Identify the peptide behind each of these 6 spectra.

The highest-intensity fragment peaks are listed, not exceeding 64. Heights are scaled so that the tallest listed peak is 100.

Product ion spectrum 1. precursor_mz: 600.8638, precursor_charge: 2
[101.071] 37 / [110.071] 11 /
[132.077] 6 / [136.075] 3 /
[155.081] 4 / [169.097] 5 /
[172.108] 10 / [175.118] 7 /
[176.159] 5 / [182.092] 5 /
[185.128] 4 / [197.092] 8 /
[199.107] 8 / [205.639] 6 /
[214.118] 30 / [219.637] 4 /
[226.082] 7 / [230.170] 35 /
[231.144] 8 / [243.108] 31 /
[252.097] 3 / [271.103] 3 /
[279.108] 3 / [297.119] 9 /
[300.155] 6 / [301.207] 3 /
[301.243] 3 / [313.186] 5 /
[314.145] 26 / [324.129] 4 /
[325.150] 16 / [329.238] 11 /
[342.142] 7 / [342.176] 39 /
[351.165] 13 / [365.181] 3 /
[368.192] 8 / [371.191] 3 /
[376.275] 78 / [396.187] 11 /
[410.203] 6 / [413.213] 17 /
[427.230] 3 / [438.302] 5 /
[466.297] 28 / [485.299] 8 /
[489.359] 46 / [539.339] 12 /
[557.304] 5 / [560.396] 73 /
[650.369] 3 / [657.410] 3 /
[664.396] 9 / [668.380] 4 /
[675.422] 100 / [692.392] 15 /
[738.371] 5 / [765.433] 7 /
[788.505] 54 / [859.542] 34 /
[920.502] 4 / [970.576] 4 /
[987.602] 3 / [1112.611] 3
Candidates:
1. VNQAIDALK(tmt): 99%
Intensity explained: 72%
Bond coverage: 7 of 8
Source protein: Uncharacterized protein (NEMVEDRAFT_v1g207976, A7S7G8)
Precursor neutral mass: 1199.713 Da
Residues the ladder does not order: V1-N2
Peaks accounted for: 376.275 -> y1 | 489.359 -> y2 | 560.396 -> y3 | 675.422 -> y4 | 788.505 -> y5 | 859.542 -> y6 | 987.602 -> y7 | 214.118 -> b2 | 342.176 -> b3 | 413.213 -> b4 | 657.410 -> y4-18 | 970.576 -> y7-17 | 485.299 -> y7-18^2 | 197.092 -> b2-17 | 325.150 -> b3-17 | 396.187 -> b4-17 | 185.128 -> int. AI | 243.108 -> int. NQ | 300.155 -> int. AID | 313.186 -> int. QAI | 314.145 -> int. NQA | 371.191 -> int. AIDA | 427.230 -> int. NQAI | 101.071 -> imm Q | 230.170 -> tag ion

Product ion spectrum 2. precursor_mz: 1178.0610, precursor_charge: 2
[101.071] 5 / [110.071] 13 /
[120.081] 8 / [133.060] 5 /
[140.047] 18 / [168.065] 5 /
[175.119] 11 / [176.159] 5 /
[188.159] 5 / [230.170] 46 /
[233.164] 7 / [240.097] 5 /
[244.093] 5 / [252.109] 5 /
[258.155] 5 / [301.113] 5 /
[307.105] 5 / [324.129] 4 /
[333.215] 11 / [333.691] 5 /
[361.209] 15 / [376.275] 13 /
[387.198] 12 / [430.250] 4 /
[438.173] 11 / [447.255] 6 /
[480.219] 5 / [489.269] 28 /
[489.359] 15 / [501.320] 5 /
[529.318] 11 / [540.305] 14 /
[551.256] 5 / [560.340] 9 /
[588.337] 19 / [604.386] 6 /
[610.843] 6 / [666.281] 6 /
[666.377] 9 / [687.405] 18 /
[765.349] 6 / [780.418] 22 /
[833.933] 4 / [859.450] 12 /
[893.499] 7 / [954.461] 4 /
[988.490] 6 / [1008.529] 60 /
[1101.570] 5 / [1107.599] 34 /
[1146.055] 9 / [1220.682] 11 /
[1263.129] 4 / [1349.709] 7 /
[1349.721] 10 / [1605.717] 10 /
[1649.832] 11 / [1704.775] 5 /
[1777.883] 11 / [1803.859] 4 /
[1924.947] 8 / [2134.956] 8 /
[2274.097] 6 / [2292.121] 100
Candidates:
1. (tmt)-MQVVGDELVTC(cam)SLQDEM(ox)R: 85%
2. anything else: 15%
Intensity explained: 28%
Bond coverage: 8 of 17
Source protein: Actin-interacting protein 1 (NEMVEDRAFT_v1g164461, A7RZB4)
Precursor neutral mass: 2354.107 Da
Peptide ends: one end was not made by the enzyme
Residues the ladder does not order: G5-D6, V9-M17
Peaks accounted for: 175.119 -> y1 | 361.209 -> b1 | 489.269 -> b2 | 588.337 -> b3 | 687.405 -> b4 | 859.450 -> b6 | 988.490 -> b7 | 1101.570 -> b8 | 258.155 -> y2-64 | 387.198 -> y3-64 | 333.215 -> a1 | 560.340 -> a3 | 1146.055 -> prec-64^2 | 101.071 -> imm Q | 230.170 -> tag ion

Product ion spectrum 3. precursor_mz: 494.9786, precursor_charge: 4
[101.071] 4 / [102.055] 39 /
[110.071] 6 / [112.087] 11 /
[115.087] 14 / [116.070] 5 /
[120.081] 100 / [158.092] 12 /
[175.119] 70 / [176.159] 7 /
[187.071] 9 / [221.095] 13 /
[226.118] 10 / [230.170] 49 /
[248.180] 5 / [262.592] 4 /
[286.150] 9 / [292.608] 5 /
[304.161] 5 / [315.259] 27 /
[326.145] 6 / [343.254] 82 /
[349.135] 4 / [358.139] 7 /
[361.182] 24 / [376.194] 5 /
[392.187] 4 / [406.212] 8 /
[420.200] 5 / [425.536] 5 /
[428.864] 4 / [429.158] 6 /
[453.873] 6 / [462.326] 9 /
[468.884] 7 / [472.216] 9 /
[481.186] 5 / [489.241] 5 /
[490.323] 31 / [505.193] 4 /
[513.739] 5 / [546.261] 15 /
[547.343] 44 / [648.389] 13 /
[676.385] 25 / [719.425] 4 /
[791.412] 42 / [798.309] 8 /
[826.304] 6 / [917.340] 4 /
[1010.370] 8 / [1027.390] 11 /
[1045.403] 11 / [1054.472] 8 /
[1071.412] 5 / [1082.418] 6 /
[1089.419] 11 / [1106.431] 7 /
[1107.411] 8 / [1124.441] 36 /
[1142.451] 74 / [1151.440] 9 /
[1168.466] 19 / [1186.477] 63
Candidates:
1. (tmt)-LFGEDPQFTEGQGER plus a calcium ion in place of two protons (+37.947 Da), site not determined: 90%
Precursor neutral mass: 1975.885 Da
Peaks accounted for: 175.119 -> y1 | 304.161 -> y2 | 361.182 -> y3 | 489.241 -> y4 | 546.261 -> y5 | 481.186 -> y8^2 | 1089.419 -> y9 | 1186.477 -> y10 | 343.254 -> b1 | 490.323 -> b2 | 547.343 -> b3 | 676.385 -> b4 | 791.412 -> b5 | 158.092 -> y1-17 | 286.150 -> y2-18 | 472.216 -> y4-17 | 1071.412 -> y9-18 | 1168.466 -> y10-18 | 315.259 -> a1 | 462.326 -> a2 | 648.389 -> a4 | 187.071 -> int. GE | 226.118 -> int. PQ | 101.071 -> imm Q | 102.055 -> imm E | 112.087 -> imm R-17 | 120.081 -> imm F | 230.170 -> tag ion

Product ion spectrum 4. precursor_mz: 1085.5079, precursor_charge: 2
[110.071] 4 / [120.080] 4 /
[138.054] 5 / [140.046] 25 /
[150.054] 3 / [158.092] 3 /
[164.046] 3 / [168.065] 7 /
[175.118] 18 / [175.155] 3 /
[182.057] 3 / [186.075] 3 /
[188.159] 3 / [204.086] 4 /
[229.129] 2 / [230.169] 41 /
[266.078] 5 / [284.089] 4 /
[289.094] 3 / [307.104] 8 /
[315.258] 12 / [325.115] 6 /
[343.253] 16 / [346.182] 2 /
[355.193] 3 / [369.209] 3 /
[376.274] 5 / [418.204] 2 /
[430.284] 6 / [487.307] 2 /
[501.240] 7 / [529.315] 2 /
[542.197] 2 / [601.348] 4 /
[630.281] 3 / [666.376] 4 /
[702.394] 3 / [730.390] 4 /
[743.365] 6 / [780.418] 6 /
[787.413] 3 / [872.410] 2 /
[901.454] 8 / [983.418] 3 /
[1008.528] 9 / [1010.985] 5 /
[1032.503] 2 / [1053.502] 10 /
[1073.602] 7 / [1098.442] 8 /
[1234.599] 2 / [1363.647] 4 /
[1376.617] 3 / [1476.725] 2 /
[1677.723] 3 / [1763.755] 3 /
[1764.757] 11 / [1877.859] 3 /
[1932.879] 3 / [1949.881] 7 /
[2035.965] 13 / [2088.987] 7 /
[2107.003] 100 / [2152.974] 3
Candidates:
1. (tmt)-ISGNEGNWFEIEM(ox)NER: 99%
Intensity explained: 36%
Bond coverage: 12 of 15
Source protein: Desmoglein-1 (DSG1, Q02413)
Precursor neutral mass: 2169.001 Da
Peptide ends: one end was not made by the enzyme
Residues the ladder does not order: W8-F9, E12-M13, N14-E15
Peaks accounted for: 175.118 -> y1 | 418.204 -> y3 | 343.253 -> b1 | 430.284 -> b2 | 487.307 -> b3 | 601.348 -> b4 | 730.390 -> b5 | 787.413 -> b6 | 901.454 -> b7 | 1234.599 -> b9 | 1363.647 -> b10 | 1476.725 -> b11 | 158.092 -> y1-17 | 501.240 -> y4-64 | 630.281 -> y5-64 | 743.365 -> y6-64 | 872.410 -> y7-64 | 1376.617 -> y11-64 | 1763.755 -> y15-64 | 315.258 -> a1 | 702.394 -> a5 | 1053.502 -> prec-64^2 | 120.080 -> imm F | 230.169 -> tag ion

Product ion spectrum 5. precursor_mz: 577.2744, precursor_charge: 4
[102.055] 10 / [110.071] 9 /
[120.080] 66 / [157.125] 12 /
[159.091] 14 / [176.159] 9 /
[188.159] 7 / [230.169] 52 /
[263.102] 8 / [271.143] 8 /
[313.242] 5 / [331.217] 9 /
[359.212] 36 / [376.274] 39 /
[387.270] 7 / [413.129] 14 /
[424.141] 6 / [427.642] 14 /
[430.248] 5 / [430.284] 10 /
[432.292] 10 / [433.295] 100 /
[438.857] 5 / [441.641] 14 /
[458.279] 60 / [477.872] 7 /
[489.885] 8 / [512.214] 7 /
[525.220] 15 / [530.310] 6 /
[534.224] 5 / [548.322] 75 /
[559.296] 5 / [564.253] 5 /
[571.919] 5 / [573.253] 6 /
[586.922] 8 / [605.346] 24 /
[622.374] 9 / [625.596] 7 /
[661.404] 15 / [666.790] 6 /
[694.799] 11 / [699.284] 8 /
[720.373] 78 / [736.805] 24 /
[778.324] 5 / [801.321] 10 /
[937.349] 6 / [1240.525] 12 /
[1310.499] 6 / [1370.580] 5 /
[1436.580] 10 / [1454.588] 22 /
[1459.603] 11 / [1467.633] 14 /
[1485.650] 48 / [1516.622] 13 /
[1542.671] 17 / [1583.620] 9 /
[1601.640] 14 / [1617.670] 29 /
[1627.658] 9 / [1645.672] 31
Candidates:
1. (tmt)-EVFDTPGWMEGELDGK(tmt) with a calcium ion in place of two protons (+37.947 Da) (unlocalised): 90%
Source protein: SH3 domain-containing protein (NEMVEDRAFT_v1g23919, A7SC74)
Precursor neutral mass: 2305.068 Da
Peaks accounted for: 376.274 -> y1 | 433.295 -> y2 | 548.322 -> y3 | 661.404 -> y4 | 573.253 -> y8^2 | 694.799 -> y10^2 | 1485.650 -> y11 | 359.212 -> b1 | 458.279 -> b2 | 605.346 -> b3 | 720.373 -> b4 | 1459.603 -> b10 | 1516.622 -> b11 | 1645.672 -> b12 | 530.310 -> y3-18 | 564.253 -> y8-18^2 | 1370.580 -> y10-18 | 1467.633 -> y11-18 | 1627.658 -> b12-18 | 331.217 -> a1 | 430.284 -> a2 | 1617.670 -> a12 | 263.102 -> int. FD | 102.055 -> imm E | 120.080 -> imm F | 159.091 -> imm W | 230.169 -> tag ion

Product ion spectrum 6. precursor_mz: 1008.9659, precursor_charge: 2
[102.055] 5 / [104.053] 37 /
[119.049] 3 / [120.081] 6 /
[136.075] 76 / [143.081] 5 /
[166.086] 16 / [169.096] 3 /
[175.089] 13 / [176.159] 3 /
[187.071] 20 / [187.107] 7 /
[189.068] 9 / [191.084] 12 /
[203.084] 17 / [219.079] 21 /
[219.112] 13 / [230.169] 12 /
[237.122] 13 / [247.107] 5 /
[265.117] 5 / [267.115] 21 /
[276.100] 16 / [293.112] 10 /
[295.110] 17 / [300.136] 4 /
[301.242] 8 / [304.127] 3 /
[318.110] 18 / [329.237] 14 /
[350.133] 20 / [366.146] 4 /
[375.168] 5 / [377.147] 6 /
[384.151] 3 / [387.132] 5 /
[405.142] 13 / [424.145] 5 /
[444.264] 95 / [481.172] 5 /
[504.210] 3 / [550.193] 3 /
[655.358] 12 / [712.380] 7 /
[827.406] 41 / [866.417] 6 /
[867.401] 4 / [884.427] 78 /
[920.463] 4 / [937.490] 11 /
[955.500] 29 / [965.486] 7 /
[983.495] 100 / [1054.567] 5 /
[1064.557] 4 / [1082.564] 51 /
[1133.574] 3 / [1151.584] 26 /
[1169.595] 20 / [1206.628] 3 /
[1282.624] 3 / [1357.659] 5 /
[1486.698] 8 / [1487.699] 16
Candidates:
1. (tmt)-VDPNGDGVVSMGEYMAF: 99%
Intensity explained: 92%
Bond coverage: 13 of 16
Source protein: EF-hand domain-containing protein (NEMVEDRAFT_v1g153193, A8DV03)
Precursor neutral mass: 2015.917 Da
Peptide ends: one end was not made by the enzyme
Residues the ladder does not order: P3-N4, M11-G12, Y14-M15
Peaks accounted for: 166.086 -> y1 | 237.122 -> y2 | 329.237 -> b1 | 444.264 -> b2 | 655.358 -> b4 | 712.380 -> b5 | 827.406 -> b6 | 884.427 -> b7 | 983.495 -> b8 | 1082.564 -> b9 | 1169.595 -> b10 | 1357.659 -> b12 | 1486.698 -> b13 | 219.112 -> y2-18 | 866.417 -> b7-18 | 867.401 -> b7-17 | 965.486 -> b8-18 | 1064.557 -> b9-18 | 1151.584 -> b10-18 | 1282.624 -> b11-18 | 301.242 -> a1 | 955.500 -> a8 | 1054.567 -> a9 | 169.096 -> int. VS-18 | 175.089 -> int. MA-28 | 187.071 -> int. GE | 187.107 -> int. VS | 189.068 -> int. MG | 191.084 -> int. SM-28 | 203.084 -> int. MA | 219.079 -> int. SM | 265.117 -> int. EY-28 | 267.115 -> int. YM-28 | 276.100 -> int. SMG | 293.112 -> int. EY | 295.110 -> int. YM | 318.110 -> int. MGE | 350.133 -> int. GEY | 366.146 -> int. YMA | 375.168 -> int. VSMG | 384.151 -> int. DPNG | 405.142 -> int. SMGE | 481.172 -> int. MGEY | 102.055 -> imm E | 104.053 -> imm M | 120.081 -> imm F | 136.075 -> imm Y | 230.169 -> tag ion

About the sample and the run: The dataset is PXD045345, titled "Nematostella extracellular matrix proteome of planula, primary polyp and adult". Sample organism: Nematostella vectensis. For digestion, trypsin was used. Data were collected on Q Exactive.